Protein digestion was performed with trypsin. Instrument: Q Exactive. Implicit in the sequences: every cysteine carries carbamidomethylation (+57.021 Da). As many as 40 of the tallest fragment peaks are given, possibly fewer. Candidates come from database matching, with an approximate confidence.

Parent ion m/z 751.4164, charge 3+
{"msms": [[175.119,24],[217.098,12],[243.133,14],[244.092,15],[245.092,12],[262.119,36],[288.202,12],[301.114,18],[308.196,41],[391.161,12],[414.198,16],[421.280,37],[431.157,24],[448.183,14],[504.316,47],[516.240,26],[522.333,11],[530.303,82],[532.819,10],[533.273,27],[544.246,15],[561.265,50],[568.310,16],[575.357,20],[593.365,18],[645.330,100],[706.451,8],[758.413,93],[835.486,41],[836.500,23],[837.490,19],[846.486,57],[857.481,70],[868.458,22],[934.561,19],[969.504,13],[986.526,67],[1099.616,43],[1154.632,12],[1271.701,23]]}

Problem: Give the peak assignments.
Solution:
* 645.33 = y5
* 758.41 = y6
* 530.30 = y4
* 857.48 = y7
* 986.53 = y8
* 846.49 = y15²⁺
* 561.27 = b5
* 1099.62 = y9
* 308.20 = LPP internal
* 421.28 = LPPI internal
* 262.12 = b2
* 533.27 = a5
* 175.12 = y1
* 431.16 = b4-NH3
* 1271.70 = y11
* 868.46 = b8
* 301.11 = NEG internal
* 593.37 = PPILTA internal
* 414.20 = NEGL internal
* 244.09 = NE internal
* 448.18 = b4
* 243.13 = LE internal
* 969.50 = y8-NH3
* 245.09 = b2-NH3
* 288.20 = y2
* 391.16 = b3

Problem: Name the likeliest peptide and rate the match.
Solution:
1) FNEGLPPILTALEVLDNQIR [0.99]

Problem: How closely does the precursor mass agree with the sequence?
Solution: Against the calculated m/z of 751.4144, the error is +2.7 ppm.

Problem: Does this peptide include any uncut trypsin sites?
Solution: No site was missed.

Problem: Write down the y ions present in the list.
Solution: y1, y2, y4, y5, y6, y7, y8, y9, y11 and y15.